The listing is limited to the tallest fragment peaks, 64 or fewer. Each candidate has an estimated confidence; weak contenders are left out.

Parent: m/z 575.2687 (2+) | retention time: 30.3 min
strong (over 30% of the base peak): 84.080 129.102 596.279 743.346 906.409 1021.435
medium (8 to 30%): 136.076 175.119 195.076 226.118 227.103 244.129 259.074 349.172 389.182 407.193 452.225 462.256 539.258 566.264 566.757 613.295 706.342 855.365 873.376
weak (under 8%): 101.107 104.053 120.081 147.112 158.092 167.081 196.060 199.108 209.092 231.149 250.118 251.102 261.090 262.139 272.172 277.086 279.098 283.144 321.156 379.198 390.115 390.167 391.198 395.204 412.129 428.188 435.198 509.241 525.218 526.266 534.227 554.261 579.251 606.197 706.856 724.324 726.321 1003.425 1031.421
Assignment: KDYFGSGGYR [0.99]
PTMs: none
Elemental formula: C52H72N14O16
Monoisotopic mass: 1148.5251 Da
Bonds covered: 8 of 9
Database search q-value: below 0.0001
Observed mass: 1148.523 Da
Fragment matches:
  84.080 immonium K-NH3
  101.107 a1
  120.081 immonium F
  136.076 immonium Y
  158.092 y1-NH3
  175.119 y1
  226.118 b2-H2O
  227.103 b2-NH3
  244.129 b2
  251.102 internal-DY-CO
  279.098 internal-DY
  321.156 y2-NH3
  379.198 a3
  389.182 b3-H2O
  390.167 b3-NH3
  395.204 y3
  407.193 b3
  435.198 y4-NH3
  452.225 y4
  526.266 a4
  539.258 y5
  554.261 b4
  566.264 precursor-H2O++
  566.757 precursor-NH3++
  579.251 y6-NH3
  596.279 y6
  726.321 y7-NH3
  743.346 y7
  906.409 y8
  1003.425 y9-H2O
  1021.435 y9

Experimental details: The sample is from Arabidopsis thaliana. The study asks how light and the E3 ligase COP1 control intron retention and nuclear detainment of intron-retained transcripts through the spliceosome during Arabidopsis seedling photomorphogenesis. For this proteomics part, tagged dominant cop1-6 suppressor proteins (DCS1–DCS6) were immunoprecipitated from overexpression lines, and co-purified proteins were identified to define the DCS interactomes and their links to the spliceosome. Recorded for this sample: genotype: DCS2 overexpression (YFP tag); treatment: immunoprecipitation bait DCS2 (YFP tag). The digestion used trypsin. Fragmentation was carried out by HCD, with Orbitrap Fusion as the instrument.